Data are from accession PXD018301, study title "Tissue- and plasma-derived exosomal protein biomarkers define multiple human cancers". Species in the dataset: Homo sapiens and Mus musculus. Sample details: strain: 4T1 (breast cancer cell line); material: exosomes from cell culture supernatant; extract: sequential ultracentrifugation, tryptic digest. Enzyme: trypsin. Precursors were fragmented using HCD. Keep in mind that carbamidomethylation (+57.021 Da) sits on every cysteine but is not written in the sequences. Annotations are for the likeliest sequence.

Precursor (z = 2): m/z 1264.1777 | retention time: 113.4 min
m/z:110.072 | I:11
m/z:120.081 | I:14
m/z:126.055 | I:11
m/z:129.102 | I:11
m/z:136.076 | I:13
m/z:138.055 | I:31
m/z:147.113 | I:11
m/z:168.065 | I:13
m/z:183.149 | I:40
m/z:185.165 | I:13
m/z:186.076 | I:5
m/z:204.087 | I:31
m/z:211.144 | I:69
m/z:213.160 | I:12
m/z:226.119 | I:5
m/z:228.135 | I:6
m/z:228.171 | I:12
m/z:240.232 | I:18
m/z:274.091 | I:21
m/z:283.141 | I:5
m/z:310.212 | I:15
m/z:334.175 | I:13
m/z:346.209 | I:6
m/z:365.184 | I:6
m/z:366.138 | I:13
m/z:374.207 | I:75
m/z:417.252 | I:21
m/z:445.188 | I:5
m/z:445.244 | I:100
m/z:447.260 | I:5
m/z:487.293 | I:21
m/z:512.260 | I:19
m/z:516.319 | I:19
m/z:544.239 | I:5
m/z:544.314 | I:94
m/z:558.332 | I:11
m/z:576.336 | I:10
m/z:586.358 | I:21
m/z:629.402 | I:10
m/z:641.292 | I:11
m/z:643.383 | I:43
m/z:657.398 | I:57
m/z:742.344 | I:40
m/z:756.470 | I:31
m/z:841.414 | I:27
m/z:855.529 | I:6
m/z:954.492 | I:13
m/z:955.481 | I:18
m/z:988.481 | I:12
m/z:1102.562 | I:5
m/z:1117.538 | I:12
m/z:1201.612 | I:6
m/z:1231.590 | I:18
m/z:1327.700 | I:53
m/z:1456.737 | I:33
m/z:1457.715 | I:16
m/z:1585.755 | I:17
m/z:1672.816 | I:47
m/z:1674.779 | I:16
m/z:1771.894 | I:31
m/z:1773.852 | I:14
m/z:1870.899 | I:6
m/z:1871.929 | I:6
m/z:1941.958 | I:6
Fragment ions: 120.081 = immonium F | 129.102 = y1-18 | 136.076 = immonium Y | 147.113 = y1 | 185.165 = a2 | 213.160 = b2 | 310.212 = b3 | 334.175 = internal YAV | 365.184 = y3 | 374.207 = internal PLY | 445.244 = internal PLYA | 447.260 = internal LYAV | 487.293 = internal PIYI | 512.260 = y4 | 544.314 = internal PLYAV | 586.358 = b5 | 629.402 = a6 | 641.292 = y5 | 643.383 = internal PLYAVV | 657.398 = b6 | 742.344 = y6 | 756.470 = b7 | 841.414 = y7 | 855.529 = b8 | 954.492 = y8 | 1117.538 = y9 | 1327.700 = y11 | 1456.737 = y12 | 1585.755 = y13 | 1672.816 = y14 | 1771.894 = y15 | 1941.958 = y17
ID: LVPLYAVVSEEPIYIVTEFMSK
Match probability: 99%
Elemental formula: C120H187N23O34S
Mass error: +3.0 ppm
Matched intensity: 64%
Backbone bonds with an ion: 17 of 21
Observed mass: 2526.341 Da